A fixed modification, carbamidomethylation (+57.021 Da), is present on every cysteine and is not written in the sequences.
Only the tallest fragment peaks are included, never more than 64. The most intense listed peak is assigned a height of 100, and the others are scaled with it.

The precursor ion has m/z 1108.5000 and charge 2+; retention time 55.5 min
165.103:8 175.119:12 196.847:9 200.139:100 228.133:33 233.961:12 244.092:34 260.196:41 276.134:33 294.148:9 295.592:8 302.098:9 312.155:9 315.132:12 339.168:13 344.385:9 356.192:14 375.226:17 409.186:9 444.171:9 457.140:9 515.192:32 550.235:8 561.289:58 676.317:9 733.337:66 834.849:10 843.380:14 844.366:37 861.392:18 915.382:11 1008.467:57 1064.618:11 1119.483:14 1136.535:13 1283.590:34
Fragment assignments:
- y2 +LK, 260.196
- y3 +D, 375.226
- y5 +AD, 561.289
- y6 +D, 676.317
- y7 +G, 733.337
- y8 +Q, 861.392
- y9 +F, 1008.467
- y10 +Q, 1136.535
- y11 +F, 1283.590
- b2 +NL, 228.133
- b3 +Q, 356.192
- y8-18, 843.380
- y8-17, 844.366
- y10-17, 1119.483
- b3-17, 339.168
- b8-17, 915.382
- a2, 200.139
- int(QD), 244.092
- int(FQ), 276.134
- int(DAD), 302.098
- int(QDA), 315.132
- int(NFF), 409.186
- int(QDAE), 444.171
Match: NLQDAENFFQFQGDADDLK as its M+1 isotope, fairly confident, 90%
Modified residues: none | Chemical formula: C97H139N25O35 | Cleavages seen: 11 of 18 | Protein: Spectrin beta chain, erythrocytic (SPTB, P11277) | Residues: 738-756 | Protein's organism: Homo sapiens | Measured neutral mass: 2214.985 Da (M+1 peak) | Order not fixed by the main ion series: N1-L2, D4-F8, A15-D16, L18-K19

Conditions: Species of origin: Homo sapiens. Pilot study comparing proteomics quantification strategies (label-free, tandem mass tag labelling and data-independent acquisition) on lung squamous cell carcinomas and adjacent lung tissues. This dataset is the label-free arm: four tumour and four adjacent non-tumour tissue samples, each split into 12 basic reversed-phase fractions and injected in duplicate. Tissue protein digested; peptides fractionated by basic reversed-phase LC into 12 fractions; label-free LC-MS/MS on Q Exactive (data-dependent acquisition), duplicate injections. The sample: material: lung tissue; clinical group: adjacent non-tumor lung; method: label-free LC-MS/MS, Q Exactive, basic reversed-phase fractionation; fraction: bRPLC fraction 01. Digestion: trypsin. Fragmentation method: HCD.